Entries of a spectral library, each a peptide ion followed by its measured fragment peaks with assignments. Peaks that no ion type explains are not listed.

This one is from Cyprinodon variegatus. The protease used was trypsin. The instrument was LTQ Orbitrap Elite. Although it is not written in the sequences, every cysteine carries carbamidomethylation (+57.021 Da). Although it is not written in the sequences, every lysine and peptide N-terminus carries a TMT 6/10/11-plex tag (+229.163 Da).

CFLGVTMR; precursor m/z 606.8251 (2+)
(104.053,129) [imm(M)]
(112.087,71) [imm(R-NH3)]
(120.081,167) [imm(F)]
(133.044,39) [imm(C(cam))]
(175.119,674) [y1]
(230.171,835) [cleaved tag]
(240.135,32) [internal GVT-H2O]
(258.145,113) [internal GVT]
(289.133,222) [y2-NH3]
(306.160,93) [y2]
(318.181,106) [internal FLG]
(362.206,316) [a1]
(390.181,136) [y3-NH3]
(390.202,400) [b1]
(407.209,73) [y3]
(506.278,39) [y4]
(509.273,181) [a2]
(537.270,516) [b2]
(546.268,26) [y5-NH3]
(563.298,187) [y5]
(622.360,48) [a3]
(650.354,227) [b3]
(676.383,104) [y6]
(707.375,1000) [b4]
(778.449,182) [a5]
(806.442,215) [b5]
(823.449,232) [y7]
(907.490,112) [b6]
(1212.643,626) [precursor]
Confidence: 99%

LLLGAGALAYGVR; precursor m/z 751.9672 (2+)
(112.087,28) [imm(R-NH3)]
(136.075,94) [imm(Y)]
(158.092,81) [y1-NH3]
(175.119,250) [y1]
(186.088,26) [internal GAG]
(230.170,1000) [cleaved tag]
(242.151,49) [internal LGA]
(257.125,47) [internal GAGA]
(257.161,32) [y2-NH3]
(274.188,22) [y2]
(313.187,51) [internal AGAL]
(315.260,352) [a1]
(331.209,25) [y3]
(343.254,402) [b1]
(428.346,41) [a2]
(456.338,242) [b2]
(477.246,96) [y4-NH3]
(494.274,50) [y4]
(565.309,30) [y5]
(569.423,93) [b3]
(626.443,121) [b4]
(661.365,25) [y6-NH3]
(697.479,93) [b5]
(749.426,45) [y7]
(754.501,224) [b6]
(797.542,29) [a7]
(806.449,112) [y8]
(825.539,433) [b7]
(877.490,53) [y9]
(934.509,287) [y10]
(1009.661,88) [b9]
(1047.590,276) [y11]
(1160.680,304) [y12]
(1502.923,231) [precursor]
Confidence: 99%

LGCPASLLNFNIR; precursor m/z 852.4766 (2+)
(120.081,155) [imm(F)]
(175.119,313) [y1]
(230.170,1000) [cleaved tag]
(238.119,73) [internal PAS-H2O]
(256.129,108) [internal PAS]
(271.176,80) [y2-NH3]
(288.203,72) [y2]
(315.260,213) [a1]
(341.218,99) [internal LLN]
(343.254,173) [b1]
(369.213,171) [internal PASL]
(400.276,182) [b2]
(532.313,422) [a3]
(549.314,59) [y4]
(560.306,397) [b3]
(596.340,101) [internal PASLLN]
(646.331,65) [y5-NH3]
(728.397,176) [b5]
(776.448,64) [y6]
(797.415,118) [b6-H2O]
(815.426,317) [b6]
(910.496,68) [b7-H2O]
(928.508,105) [b7]
(976.550,95) [y8]
(1041.601,114) [b8]
(1047.597,71) [y9]
(1144.639,356) [y10]
(1703.946,184) [precursor]
Confidence: 99%